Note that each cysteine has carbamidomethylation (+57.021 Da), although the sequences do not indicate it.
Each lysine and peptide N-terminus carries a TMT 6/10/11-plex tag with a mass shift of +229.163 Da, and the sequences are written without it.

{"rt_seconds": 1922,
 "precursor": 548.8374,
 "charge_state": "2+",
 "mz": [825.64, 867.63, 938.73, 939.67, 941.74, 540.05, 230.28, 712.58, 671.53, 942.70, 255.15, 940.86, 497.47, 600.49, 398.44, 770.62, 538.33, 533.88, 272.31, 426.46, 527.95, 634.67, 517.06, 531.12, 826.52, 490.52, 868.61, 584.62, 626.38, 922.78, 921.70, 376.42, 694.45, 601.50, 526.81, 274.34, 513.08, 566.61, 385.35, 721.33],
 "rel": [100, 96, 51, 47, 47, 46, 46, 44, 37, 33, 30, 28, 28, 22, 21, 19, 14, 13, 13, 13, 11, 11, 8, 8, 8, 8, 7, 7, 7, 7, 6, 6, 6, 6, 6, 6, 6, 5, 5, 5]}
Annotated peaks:
825.64: b6
540.05: parent-18^2
712.58: b5
671.53: y6
497.47: b3
600.49: y5
398.44: a2
770.62: y7
272.31: y2
426.46: b2
826.52: b6 13C
584.62: b4
922.78: b7
694.45: b5-18
601.50: y5 13C
566.61: b4-18
385.35: y3
Putative IDs:
#1 PVASQLPR	near certain
Modified residues: only the fixed ones
Molecular formula: C46[13C]4H86N13[15N]O13
Monoisotopic mass: 1095.6603 Da
Precursor error: -0.1 ppm
Cleavages seen: 7 of 7
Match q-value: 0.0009
Protein's organism: Mus musculus

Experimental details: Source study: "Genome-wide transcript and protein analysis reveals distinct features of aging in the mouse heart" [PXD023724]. Sample from Mus musculus. Conditions of this sample: strain: Diversity Outbred; material: heart; mixed in run: 10 mice of ages 6, 12 and 18 months, both sexes. Cleaved with trypsin. Peptides were fragmented with CID and the spectra were recorded on Orbitrap Fusion. Expect fragment mass errors of up to 0.5 m/z.